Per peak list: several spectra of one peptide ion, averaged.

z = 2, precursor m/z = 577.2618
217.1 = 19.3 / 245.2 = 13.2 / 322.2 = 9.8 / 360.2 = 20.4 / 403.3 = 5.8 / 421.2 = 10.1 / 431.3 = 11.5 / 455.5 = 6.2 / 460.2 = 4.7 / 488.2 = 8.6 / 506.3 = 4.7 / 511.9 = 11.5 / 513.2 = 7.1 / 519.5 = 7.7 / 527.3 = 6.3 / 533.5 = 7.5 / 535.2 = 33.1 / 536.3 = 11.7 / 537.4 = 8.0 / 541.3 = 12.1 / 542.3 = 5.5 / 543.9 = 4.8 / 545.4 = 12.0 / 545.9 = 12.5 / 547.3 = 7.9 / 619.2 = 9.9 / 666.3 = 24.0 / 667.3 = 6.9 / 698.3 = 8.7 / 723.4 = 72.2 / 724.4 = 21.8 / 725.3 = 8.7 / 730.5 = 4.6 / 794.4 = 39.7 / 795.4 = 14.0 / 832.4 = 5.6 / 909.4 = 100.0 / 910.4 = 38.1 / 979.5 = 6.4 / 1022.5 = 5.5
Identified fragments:
| m/z | ion |
|---|---|
| 322.2 | y2 |
| 421.2 | y3 |
| 535.2 | y4 |
| 666.3 | y5 |
| 723.4 | y6 |
| 794.4 | y7 |
| 909.4 | y8 |
| 455.5 | y8++ |
| 1022.5 | y9 |
| 511.9 | y9++ |
| 245.2 | b2 |
| 360.2 | b3 |
| 431.3 | b4 |
| 488.2 | b5 |
| 619.2 | b6 |
| 832.4 | b8 |
| 979.5 | b9 |
| 217.1 | a2 |
| 460.2 | a5 |
| 536.3 | y4 isotope |
| 667.3 | y5 isotope |
| 724.4 | y6 isotope |
| 795.4 | y7 isotope |
| 910.4 | y8 isotope |
Proposed peptide: MLDAGMNVM[Oxidation]R 99%
Modified residues: oxidation on M9
Elemental formula: C45H80N14O15S3
Calculated mass: 1152.5090 Da
Intensity explained: 80%
From protein: Pyruvate kinase I (pykF, P0AD61)
Taxon: Escherichia coli
Residues whose order the peaks leave open: none

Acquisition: The sample derives from Escherichia coli. Fragmentation mode: CID. Fragment m/z values are accurate only to about 0.5.